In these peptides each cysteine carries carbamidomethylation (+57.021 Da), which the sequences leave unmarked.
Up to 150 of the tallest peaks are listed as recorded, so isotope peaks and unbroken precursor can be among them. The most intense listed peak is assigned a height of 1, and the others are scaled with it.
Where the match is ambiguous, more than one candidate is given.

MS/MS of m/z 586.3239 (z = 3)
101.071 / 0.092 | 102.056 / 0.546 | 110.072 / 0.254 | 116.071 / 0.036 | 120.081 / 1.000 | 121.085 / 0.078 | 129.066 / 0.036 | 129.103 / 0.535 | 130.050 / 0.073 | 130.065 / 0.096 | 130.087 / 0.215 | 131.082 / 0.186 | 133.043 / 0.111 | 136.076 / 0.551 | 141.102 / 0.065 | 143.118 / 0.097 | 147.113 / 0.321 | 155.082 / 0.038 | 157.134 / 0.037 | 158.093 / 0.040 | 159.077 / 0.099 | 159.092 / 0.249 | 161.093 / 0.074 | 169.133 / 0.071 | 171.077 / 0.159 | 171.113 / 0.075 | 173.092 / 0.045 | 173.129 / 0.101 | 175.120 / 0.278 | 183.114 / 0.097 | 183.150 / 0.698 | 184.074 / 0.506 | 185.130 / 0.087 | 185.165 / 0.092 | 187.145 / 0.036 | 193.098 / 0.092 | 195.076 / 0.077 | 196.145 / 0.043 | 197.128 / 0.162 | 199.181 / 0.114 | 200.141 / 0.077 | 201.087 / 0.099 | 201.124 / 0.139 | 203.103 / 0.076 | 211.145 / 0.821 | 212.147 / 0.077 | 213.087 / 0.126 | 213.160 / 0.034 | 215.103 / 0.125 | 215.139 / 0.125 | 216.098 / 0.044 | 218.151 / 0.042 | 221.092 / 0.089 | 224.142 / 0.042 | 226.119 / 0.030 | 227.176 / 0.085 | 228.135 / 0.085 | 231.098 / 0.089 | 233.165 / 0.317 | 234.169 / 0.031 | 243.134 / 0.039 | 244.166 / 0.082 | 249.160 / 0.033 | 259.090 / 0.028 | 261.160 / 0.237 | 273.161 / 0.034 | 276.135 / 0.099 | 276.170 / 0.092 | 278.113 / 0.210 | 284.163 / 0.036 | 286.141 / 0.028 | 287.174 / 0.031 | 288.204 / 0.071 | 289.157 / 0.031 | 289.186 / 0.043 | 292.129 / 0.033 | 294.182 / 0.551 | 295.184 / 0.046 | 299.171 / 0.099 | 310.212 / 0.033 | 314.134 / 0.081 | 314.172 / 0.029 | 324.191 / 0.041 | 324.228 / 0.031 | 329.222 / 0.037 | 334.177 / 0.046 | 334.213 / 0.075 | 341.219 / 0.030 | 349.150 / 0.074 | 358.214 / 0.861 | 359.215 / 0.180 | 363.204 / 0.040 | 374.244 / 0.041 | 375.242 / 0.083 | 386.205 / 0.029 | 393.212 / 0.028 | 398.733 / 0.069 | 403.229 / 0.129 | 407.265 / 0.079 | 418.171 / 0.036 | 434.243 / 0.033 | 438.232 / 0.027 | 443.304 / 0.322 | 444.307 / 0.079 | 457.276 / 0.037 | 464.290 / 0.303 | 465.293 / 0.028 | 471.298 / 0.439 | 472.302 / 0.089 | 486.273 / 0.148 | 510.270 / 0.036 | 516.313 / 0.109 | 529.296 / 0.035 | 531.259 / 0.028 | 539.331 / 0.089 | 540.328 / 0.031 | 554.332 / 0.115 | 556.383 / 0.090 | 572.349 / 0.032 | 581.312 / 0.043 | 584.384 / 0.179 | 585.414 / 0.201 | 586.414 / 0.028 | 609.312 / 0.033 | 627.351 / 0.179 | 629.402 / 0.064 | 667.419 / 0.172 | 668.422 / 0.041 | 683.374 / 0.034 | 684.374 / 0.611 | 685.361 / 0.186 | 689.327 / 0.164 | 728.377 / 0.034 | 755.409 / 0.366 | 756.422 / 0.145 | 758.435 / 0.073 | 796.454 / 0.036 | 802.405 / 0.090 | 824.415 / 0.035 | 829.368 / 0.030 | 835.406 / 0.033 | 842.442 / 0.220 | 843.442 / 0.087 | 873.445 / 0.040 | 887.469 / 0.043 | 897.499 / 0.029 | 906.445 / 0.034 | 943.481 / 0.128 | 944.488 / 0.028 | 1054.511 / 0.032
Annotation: 147.113 y1+ | 294.182 y2+ | 407.265 y3+ | 464.290 y4+ | 627.351 y5+ | 684.374 y6+ | 755.409 y7+ | 842.442 y8+ | 211.145 b2+ | 358.214 b3+ | 471.298 b4+ | 584.384 b5+ | 129.103 y1-H2O+ | 130.087 y1-NH3+ | 276.170 y2-H2O+ | 334.177 y6-NH3++ | 667.419 b6-H2O+ | 183.150 a2+ | 443.304 a4+ | 556.383 a5+ | 101.071 int AG-CO | 129.066 int AG | 131.082 int SA-CO | 143.118 int GL-CO | 159.077 int SA | 171.113 int GL | 187.145 int LT-CO | 193.098 int GY-CO | 197.128 int LT-H2O | 199.181 int IL-CO | 203.103 int TE-CO | 213.087 int TE-H2O | 215.139 int LT | 216.098 int SAG | 221.092 int GY | 227.176 int IL | 231.098 int TE | 233.165 int LF-CO | 261.160 int LF | 278.113 int GYG | 292.129 int AGY | 349.150 int AGYG | 374.244 int LFI | 102.056 imm E | 120.081 imm F | 136.076 imm Y | 121.085 imm F M+1 | 212.147 b2+ M+1 | 234.169 int LF-CO M+1 | 295.184 y2+ M+1 | 359.215 b3+ M+1 | 444.307 a4+ M+1 | 465.293 y4+ M+1 | 472.302 b4+ M+1 | 668.422 b6-H2O+ M+1 | 843.442 y8+ M+1
Potential peptides:
1) PLFILTETSAGYGLFK (99%)
Chemical formula: C85H129N17O23
Calculated monoisotopic mass: 1755.9447 Da
Precursor error: +2.9 ppm
Bonds covered: 12 of 15
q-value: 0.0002
Source protein: Nucleolar protein 58 (nop-58, Q8X066)
Residues: 2-17
Species: Neurospora crassa
Observed mass: 1755.950 Da
Residues the ladder does not order: P1-L2, T6-T8

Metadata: Sampled organism(s): Neurospora crassa. Conditions of this sample: strain: FGSC 2489; genotype: wild type; medium: Vogel's salts, pre-grown on 2% sucrose; treatment: D-galacturonic acid + L-rhamnose; dose: 1 mM each; time: 2 minute. Protease for the digest: trypsin. MS/MS acquired on Q Exactive.